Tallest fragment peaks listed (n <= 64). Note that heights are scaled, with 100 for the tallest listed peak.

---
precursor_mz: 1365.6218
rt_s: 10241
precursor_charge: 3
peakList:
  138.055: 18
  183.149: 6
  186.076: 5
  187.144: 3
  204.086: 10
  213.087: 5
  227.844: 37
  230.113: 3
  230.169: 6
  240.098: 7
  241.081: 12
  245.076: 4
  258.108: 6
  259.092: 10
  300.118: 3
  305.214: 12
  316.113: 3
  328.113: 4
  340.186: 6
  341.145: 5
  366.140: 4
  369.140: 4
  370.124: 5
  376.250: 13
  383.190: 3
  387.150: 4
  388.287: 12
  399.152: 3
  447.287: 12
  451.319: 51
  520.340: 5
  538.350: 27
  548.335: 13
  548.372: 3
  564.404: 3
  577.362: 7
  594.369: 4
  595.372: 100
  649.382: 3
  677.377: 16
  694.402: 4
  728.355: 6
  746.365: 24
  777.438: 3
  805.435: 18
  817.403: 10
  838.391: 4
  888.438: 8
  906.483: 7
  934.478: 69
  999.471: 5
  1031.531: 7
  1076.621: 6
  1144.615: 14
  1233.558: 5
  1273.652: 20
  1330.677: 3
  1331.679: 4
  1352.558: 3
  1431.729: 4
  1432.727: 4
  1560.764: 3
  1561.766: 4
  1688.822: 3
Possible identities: {"[TMTpro]-AATEQEPLEGTEQTLDAEEEQEESEEAAC[Trioxidation]GSK[TMTpro]": "90%"}
Mods: a TMTpro tag on the N-terminus, trioxidation on C29 and a TMTpro tag on K32; Formula: C153[13C]14H266N38[15N]4O74S; Monoisotopic mass: 4093.8414 Da; Mass error: +0.5 ppm; Share of listed intensity explained: 77%; Source protein: Activator of basal transcription 1 (ABT1, Q9ULW3); Position in protein: 9-40; Stretches of unproven order: T14-E23, S24-E26
Annotation: 595.372 (y3), 934.478 (b6), 451.319 (y1), 538.350 (y2), 746.365 (y4), 1273.652 (b9), 805.435 (b5), 677.377 (b4), 1144.615 (b8), 548.335 (b3), 376.250 (b1), 447.287 (b2), 241.081 (EE-H2O internal), 305.214 (intact tag), 817.403 (y5), 259.092 (EE internal), 888.438 (y6), 906.483 (a6), 240.098 (EQ-H2O internal), 577.362 (y3-H2O), 1031.531 (b7), 258.108 (EQ internal), 340.186 (EPL internal), 728.355 (y4-H2O), 999.471 (y7-H2O), 520.340 (a3), 1233.558 (y9), 1561.766 (b12 13C), 1432.727 (b11 13C), 387.150 (EQE internal), 1431.729 (b11), 369.140 (EQE-H2O internal), 1331.679 (b10 13C), 1560.764 (b12), 230.113 (QT internal), 649.382 (a4), 777.438 (a5), 1330.677 (b10), 316.113 (DAE internal), 1688.822 (b13)

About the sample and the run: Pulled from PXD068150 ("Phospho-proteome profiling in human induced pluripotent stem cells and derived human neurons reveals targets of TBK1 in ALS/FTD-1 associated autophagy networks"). Biological source: Homo sapiens. Conditions of this sample: method: TMTpro 18-plex, Orbitrap HCD MS2. The peptides result from digestion with trypsin. Spectra were acquired by HCD fragmentation.